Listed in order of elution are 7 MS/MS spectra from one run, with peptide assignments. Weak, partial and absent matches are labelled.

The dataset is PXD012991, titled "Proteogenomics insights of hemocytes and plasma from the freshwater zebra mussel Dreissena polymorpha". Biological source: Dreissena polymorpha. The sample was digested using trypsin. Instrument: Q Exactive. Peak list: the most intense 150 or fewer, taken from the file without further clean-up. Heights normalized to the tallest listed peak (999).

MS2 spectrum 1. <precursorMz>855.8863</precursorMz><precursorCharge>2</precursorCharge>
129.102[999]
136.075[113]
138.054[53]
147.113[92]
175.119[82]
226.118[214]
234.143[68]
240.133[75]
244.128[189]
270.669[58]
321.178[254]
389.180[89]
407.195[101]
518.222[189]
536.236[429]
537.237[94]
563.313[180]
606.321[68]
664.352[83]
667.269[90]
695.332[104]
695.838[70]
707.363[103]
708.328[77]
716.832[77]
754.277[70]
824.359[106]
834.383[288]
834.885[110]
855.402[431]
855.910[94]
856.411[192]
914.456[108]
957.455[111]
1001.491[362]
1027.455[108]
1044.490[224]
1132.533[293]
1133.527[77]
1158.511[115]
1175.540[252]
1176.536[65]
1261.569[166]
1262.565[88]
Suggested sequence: YDKEMSSYTGGK[Carbamyl]SSK
Reliability: very likely, 85%
Lower-ranked matches: none in contention
Molecular formula: C71H111N19O28S
Theoretical neutral mass: 1709.7567 Da
Mass error: +0.8 ppm
Backbone bonds with an ion: 10 of 14
Peak annotations:
y1-H2O 129.10
imm(Y) 136.08
y1 147.11
y2 234.14
DK internal 244.13
y3 321.18
b3-H2O 389.18
b3 407.20
b4-H2O 518.22
b4 536.24
b4 M+1 537.24
y6 606.32
b5 667.27
y7 707.36
y13-NH3 2+ 708.33
y13 2+ 716.83
y9 957.46
y10-NH3 1027.46
y10 1044.49
y11-NH3 1158.51
y11 1175.54
y11 M+1 1176.54

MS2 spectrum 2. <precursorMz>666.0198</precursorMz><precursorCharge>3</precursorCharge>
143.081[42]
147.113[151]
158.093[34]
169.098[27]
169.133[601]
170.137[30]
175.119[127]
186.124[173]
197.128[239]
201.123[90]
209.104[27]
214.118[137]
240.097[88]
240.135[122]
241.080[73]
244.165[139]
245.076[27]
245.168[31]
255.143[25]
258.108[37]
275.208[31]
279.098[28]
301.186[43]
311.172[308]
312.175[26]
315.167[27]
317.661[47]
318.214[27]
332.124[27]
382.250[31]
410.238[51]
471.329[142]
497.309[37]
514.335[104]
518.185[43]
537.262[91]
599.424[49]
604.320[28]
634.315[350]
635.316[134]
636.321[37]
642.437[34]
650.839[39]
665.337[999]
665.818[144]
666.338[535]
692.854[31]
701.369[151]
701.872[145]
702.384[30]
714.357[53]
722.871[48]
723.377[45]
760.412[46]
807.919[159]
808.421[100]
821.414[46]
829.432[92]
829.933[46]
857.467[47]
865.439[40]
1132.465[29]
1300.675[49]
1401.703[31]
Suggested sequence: unassigned

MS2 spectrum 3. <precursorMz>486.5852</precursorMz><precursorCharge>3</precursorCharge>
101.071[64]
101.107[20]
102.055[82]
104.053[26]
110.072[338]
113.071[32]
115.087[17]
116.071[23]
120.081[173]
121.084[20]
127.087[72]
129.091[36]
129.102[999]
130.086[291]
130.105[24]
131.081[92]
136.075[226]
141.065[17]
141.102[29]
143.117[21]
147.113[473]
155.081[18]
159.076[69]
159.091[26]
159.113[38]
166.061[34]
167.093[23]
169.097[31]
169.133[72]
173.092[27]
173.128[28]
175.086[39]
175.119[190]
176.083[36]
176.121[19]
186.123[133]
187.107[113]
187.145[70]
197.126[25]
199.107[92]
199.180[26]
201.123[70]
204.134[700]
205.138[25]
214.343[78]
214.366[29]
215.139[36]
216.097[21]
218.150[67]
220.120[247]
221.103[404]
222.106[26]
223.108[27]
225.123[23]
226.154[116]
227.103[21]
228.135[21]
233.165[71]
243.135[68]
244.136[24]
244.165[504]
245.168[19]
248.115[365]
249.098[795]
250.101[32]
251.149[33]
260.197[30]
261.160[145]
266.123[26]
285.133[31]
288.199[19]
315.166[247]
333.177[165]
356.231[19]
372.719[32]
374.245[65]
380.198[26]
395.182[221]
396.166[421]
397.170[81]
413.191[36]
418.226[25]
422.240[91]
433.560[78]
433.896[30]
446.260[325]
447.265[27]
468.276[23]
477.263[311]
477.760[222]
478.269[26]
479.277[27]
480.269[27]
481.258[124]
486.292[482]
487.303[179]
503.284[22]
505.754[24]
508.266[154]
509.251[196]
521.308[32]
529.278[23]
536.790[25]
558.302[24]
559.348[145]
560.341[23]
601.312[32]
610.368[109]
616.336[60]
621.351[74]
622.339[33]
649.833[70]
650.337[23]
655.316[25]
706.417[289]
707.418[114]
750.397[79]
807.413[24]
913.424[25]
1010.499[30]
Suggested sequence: GTPEDVNRAVEAAK isolated at M+1
Reliability: very likely, 90%
Lower-ranked matches: none in contention
Molecular formula: C60H101N19O23
Theoretical neutral mass: 1455.7318 Da
Backbone bonds with an ion: 8 of 13
Protein: formyltetrahydrofolate dehydrogenase (DPMN_000340, A0A9D4RPE9)
Location: 733-746
Taxon: Dreissena polymorpha
Peak annotations:
imm(K) 101.11
imm(E) 102.06
y1-H2O 129.10
y1-NH3 130.09
y1-H2O M+1 130.11
a2 131.08
b2-H2O 141.07
y1 147.11
b2 159.08
y2-NH3 201.12
y2 218.15
a3 228.14
y7 2+ 372.72
y4 418.23
y12 3+ 433.56
y12 3+ M+1 433.90
y9 2+ 479.28
y10 2+ 536.79
y11 2+ 601.31
y12 2+ 649.83
y12 2+ M+1 650.34

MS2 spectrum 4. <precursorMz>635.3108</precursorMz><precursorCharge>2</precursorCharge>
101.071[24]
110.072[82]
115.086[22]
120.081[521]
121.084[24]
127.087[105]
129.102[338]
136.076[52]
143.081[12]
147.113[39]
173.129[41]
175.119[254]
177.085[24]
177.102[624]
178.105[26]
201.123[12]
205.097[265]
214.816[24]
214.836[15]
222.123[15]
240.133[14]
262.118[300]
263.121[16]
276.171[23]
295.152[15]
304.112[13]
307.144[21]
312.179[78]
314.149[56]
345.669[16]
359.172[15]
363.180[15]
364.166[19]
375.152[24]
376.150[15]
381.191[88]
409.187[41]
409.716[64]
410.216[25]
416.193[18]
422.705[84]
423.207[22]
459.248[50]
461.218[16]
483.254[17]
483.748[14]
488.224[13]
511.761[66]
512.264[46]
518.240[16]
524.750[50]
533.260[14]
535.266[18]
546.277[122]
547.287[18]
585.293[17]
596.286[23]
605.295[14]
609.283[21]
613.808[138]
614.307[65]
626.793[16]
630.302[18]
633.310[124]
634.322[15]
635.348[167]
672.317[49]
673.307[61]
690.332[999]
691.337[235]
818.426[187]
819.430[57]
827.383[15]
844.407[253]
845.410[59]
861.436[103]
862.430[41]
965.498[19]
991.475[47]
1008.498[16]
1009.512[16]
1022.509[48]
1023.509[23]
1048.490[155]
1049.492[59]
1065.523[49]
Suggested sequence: GFGFK[Carbamyl]GSSFHR
Reliability: very likely, 90%
Lower-ranked matches: none in contention
Molecular formula: C58H80N18O15
Theoretical neutral mass: 1268.6051 Da
Mass error: +1.6 ppm
Backbone bonds with an ion: 9 of 10
Peak annotations:
imm(H) 110.07
imm(F) 120.08
imm(F) M+1 121.08
y1 175.12
a2 177.10
a2 M+1 178.11
b2 205.10
b3 262.12
b3 M+1 263.12
y2-NH3 295.15
y2 312.18
y6 2+ 345.67
a4 381.19
b4 409.19
y7-NH3 2+ 422.71
y7-NH3 2+ M+1 423.21
y3 459.25
y9-NH3 2+ 524.75
y9 2+ 533.26
y4 546.28
parent-NH3 2+ 626.79
y5 633.31
y6-H2O 672.32
y6-NH3 673.31
y6 690.33
y6 M+1 691.34
y7-NH3 844.41
y7-NH3 M+1 845.41
y7 861.44
y8-NH3 991.48
y8 1008.50
y9-NH3 1048.49
y9-NH3 M+1 1049.49
y9 1065.52

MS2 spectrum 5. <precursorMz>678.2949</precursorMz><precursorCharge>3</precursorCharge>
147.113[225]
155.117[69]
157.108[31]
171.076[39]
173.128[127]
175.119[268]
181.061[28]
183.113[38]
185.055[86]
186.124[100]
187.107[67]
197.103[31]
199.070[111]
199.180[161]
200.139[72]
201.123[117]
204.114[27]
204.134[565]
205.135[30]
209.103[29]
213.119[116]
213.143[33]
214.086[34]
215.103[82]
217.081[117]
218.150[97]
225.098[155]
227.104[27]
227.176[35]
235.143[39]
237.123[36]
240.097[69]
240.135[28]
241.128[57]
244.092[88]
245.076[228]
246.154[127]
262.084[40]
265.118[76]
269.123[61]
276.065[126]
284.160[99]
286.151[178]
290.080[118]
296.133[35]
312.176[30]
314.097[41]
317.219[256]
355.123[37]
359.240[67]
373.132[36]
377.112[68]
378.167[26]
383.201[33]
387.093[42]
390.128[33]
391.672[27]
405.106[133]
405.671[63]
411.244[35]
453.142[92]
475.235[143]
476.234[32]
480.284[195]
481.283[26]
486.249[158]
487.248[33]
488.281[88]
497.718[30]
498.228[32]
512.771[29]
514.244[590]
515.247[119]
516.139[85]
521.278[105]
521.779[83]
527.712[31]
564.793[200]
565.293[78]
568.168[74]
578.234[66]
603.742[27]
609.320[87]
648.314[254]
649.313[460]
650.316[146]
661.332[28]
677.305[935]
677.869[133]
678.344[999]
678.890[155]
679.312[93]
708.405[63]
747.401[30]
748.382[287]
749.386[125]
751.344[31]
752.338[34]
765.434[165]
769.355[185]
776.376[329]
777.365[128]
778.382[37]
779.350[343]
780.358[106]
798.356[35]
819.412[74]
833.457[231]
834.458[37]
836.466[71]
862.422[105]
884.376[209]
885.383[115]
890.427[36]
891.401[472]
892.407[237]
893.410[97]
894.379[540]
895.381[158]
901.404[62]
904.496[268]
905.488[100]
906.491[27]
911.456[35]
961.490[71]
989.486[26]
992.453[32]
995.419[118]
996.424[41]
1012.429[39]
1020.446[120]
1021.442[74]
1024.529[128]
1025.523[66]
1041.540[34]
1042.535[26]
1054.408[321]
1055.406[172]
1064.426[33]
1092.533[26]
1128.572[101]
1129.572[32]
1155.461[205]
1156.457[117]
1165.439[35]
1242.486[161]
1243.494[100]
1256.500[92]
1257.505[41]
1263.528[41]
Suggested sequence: REPM[Oxidation]FVDEQDC[Carbamidomethyl]EYLGK isolated at M+1
Reliability: near certain, 98%
Lower-ranked matches: none in contention
Molecular formula: C86H130N22O31S2
Theoretical neutral mass: 2030.8714 Da
Backbone bonds with an ion: 12 of 15
Protein: Uncharacterized protein (DPMN_116263, A0A9D4QTE2)
Location: 278-293
Taxon: Dreissena polymorpha
Peak annotations:
y1 147.11
y2-H2O 186.12
y2-NH3 187.11
y2 204.13
y2 M+1 205.14
b2-NH3 269.12
b2 286.15
y3 317.22
DEQ-H2O internal 355.12
DEQ internal 373.13
b3 383.20
DC[Carbamidomethyl]E internal 405.11
C[Carbamidomethyl]EY internal 453.14
y4 480.28
y4 M+1 481.28
y8-H2O 2+ 497.72
DC[Carbamidomethyl]EY internal 568.17
y5 609.32
a6 748.38
a6 M+1 749.39
y6-H2O 751.34
y6 769.36
b6 776.38
y7 884.38
y7 M+1 885.38
b7 891.40
b7 M+1 892.41
b7 M+2 893.41
a8 992.45
y8-NH3 995.42
y8-NH3 M+1 996.42
y8 1012.43
b8 1020.45
b8 M+1 1021.44
y10 1256.50
y10 M+1 1257.51
b10 1263.53

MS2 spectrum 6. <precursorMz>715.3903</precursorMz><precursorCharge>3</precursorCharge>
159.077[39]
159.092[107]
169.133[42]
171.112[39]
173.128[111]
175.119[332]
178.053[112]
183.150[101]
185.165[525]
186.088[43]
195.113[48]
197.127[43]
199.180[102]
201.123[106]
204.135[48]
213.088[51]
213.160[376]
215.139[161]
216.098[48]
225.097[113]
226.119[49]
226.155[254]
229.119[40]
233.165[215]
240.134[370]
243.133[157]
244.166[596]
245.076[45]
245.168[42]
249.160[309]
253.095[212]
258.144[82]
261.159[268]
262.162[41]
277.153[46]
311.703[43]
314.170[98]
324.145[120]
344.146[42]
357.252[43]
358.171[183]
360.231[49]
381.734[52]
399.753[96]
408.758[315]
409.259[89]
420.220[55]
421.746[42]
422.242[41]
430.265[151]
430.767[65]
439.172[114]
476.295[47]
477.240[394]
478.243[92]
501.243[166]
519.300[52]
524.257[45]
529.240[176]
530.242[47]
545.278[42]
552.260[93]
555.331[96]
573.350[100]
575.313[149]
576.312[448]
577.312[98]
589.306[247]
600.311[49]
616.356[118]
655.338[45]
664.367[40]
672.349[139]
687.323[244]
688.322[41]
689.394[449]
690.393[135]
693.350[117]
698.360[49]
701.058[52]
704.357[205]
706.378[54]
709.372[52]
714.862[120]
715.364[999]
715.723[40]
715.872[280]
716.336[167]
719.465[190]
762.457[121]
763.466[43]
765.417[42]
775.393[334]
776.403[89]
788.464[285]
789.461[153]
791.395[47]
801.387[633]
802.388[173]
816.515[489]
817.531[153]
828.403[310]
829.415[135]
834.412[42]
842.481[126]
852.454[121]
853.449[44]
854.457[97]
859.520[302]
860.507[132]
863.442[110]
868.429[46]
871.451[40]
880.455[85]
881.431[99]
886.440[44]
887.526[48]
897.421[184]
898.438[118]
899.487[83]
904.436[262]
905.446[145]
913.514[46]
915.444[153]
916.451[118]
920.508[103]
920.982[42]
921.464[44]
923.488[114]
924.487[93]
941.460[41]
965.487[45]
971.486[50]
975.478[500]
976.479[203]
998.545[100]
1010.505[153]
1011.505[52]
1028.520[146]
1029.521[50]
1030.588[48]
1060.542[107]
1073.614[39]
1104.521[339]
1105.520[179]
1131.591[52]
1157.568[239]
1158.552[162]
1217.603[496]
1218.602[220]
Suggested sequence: YLDHWLSLEKPPHK[Carbamyl]LPK
Reliability: likely, 70%
Lower-ranked matches: YLDHWLSLEK[Carbamyl]PPHKLPK (long shot, 15%)
Protein: phosphoenolpyruvate carboxykinase (GTP) (DPMN_174514, A0A9D4E6I1)
Location: 514-530
Taxon: Dreissena polymorpha
Peak annotations, taking the likeliest candidate:
imm(W) 159.09
y2-H2O 226.16
y2 244.17
y2 M+1 245.17
a2 249.16
b2 277.15
y3 357.25
y6 2+ 381.73
y7-NH3 2+ 421.75
y7 2+ 430.27
y7 2+ M+1 430.77
a4 501.24
b4 529.24
b4 M+1 530.24
y6 762.46
y6 M+1 763.47
b6 828.40
y7-NH3 842.48
y7 859.52
b7-H2O 897.42
b7 915.44
b7 M+1 916.45
b8-H2O 1010.51
b8-H2O M+1 1011.51
b8 1028.52
b8 M+1 1029.52
b9 1157.57

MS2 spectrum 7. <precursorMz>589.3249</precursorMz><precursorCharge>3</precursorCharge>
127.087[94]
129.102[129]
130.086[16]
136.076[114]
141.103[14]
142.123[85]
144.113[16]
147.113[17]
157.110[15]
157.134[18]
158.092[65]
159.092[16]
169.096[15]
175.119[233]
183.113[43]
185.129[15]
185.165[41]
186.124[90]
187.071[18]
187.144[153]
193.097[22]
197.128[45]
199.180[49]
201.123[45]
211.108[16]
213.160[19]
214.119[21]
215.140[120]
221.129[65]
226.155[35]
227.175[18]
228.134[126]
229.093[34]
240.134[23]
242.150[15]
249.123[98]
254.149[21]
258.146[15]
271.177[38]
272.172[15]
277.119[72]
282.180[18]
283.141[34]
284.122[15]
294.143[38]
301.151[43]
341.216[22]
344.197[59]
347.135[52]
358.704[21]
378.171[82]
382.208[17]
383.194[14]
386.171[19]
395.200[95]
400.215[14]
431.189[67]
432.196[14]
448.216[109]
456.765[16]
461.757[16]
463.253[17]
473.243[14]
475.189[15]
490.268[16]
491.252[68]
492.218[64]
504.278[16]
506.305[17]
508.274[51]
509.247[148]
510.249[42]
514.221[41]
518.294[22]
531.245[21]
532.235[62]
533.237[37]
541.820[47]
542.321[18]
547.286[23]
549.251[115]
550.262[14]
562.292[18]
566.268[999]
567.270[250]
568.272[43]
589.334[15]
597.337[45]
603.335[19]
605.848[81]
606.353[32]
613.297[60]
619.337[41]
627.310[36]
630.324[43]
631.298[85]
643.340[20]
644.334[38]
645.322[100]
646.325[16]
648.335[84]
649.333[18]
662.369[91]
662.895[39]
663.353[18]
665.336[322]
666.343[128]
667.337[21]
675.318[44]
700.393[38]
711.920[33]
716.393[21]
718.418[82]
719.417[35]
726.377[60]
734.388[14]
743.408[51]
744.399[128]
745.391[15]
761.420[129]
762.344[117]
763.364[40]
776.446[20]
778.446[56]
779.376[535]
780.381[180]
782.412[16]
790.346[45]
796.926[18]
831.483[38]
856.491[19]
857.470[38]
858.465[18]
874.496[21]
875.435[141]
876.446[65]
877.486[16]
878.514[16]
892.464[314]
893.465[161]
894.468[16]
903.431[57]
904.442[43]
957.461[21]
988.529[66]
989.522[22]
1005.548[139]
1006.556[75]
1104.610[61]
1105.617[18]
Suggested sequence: not identified